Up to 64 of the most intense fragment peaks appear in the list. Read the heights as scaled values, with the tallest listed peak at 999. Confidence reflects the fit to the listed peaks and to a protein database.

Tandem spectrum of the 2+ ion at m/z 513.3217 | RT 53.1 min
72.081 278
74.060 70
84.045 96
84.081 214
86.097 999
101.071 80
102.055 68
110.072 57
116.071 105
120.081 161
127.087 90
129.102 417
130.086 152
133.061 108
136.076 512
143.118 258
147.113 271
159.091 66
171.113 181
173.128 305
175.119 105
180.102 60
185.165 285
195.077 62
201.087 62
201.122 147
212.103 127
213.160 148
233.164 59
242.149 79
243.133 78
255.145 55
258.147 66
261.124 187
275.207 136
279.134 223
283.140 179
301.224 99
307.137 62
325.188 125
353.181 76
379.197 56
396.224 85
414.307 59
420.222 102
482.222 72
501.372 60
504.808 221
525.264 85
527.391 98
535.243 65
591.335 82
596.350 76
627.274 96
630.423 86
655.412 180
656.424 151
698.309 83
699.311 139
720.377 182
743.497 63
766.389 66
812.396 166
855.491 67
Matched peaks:
y1 +K: 147.113
y2 +K: 275.207
y4 +LI: 501.372
y5 +E: 630.423
y6 +L: 743.497
b2 +[+26.0157]-QG: 212.103
b3 +A: 283.140
b4 +L: 396.224
b5 +E: 525.264
y1-18: 129.102
y1-17: 130.086
b2-17: 195.077
b4-17: 379.197
a1: 127.087
a3: 255.145
precursor-17^2+: 504.808
int. GAL: 242.149
imm. E-18: 84.045
imm. K-17: 84.081
imm. L/I: 86.097
imm. Q: 101.071
imm. E: 102.055
Likeliest peptide: [+26.0157]-QGALELIKK (confidence 0.90)
Calculated monoisotopic mass: 1024.6281 Da
Explained intensity: 40%
Backbone bonds with an ion: 6 of 8
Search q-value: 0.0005
Protein match: Complement C3 (C3, P01024)
Protein positions: 1043-1051

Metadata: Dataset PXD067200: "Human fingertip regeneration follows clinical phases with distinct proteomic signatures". The sample was sourced from Homo sapiens. Wound fluid proteins separated by gel; gel regions excised, reduced, alkylated, in-gel trypsin digested; retention time peptide standards spiked; nano-LC with trap column, 90 min gradient; Q Exactive HF data-dependent acquisition, label-free. Recorded for this sample: material: wound fluid; clinical group: fingertip amputation wound; treatment: silicone finger cap. Protease used: trypsin. Acquired on Q Exactive HF.